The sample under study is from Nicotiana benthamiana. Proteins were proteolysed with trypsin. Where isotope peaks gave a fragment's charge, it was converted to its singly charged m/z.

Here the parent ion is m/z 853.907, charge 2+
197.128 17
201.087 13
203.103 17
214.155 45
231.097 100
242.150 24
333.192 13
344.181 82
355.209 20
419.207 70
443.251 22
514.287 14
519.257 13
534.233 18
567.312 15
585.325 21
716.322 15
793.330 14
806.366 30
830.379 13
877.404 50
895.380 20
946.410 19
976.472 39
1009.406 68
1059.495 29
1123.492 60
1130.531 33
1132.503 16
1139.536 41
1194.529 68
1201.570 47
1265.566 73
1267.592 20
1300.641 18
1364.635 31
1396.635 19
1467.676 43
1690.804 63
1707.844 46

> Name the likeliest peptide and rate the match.
- TEIVAALDTC[Carbamidomethyl]VDPM[Oxidation]R, firm

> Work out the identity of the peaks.
a2 203.103
b2 231.097
internal VAA 242.150
b3 344.181
y3-CH4SO 355.209
y3 419.207
b4 443.251
b5 514.287
y4 534.233
b6-H2O 567.312
b6 585.325
y6 793.330
y7-CH4SO 830.379
y8 1009.406